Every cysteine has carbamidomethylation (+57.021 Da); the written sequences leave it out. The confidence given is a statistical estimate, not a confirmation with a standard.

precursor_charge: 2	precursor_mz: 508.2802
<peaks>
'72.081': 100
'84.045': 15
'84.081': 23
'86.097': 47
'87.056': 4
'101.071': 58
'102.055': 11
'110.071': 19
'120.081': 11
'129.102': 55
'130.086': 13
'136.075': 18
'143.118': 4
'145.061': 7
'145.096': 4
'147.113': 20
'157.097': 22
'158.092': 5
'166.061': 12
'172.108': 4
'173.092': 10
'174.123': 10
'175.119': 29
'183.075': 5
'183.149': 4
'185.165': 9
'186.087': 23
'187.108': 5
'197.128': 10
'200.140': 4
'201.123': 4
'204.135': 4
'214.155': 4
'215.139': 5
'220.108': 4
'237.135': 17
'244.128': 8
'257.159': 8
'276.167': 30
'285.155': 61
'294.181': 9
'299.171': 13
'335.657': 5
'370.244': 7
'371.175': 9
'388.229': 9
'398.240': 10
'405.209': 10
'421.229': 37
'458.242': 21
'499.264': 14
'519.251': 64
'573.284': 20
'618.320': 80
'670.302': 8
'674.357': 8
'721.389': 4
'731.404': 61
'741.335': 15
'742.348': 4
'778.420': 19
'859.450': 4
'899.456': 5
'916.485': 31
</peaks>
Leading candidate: VGQLVNETR (high)
PTMs: none
Formula: C42H74N14O15
Precursor error: +0.0 ppm
Intensity explained: 67%
Bond coverage: 8 of 8
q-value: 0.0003
Precursor neutral mass: 1014.546 Da
Ion assignments: 72.081 [imm. V], 618.320 [y5], 519.251 [y4], 731.404 [y6], 285.155 [b3], 101.071 [imm. Q], 129.102 [a2], 86.097 [imm. L/I], 421.229 [y7-H2O^2+], 916.485 [y8], 276.167 [y2], 175.119 [y1], 186.087 [internal-GQ], 157.097 [b2], 84.045 [imm. E-H2O], 299.171 [internal-GQL], 102.055 [imm. E], 405.209 [y3], 398.240 [b4], 257.159 [a3], 370.244 [a4], 158.092 [y1-NH3], 899.456 [y8-NH3], 87.056 [imm. N]

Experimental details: Digestion: trypsin.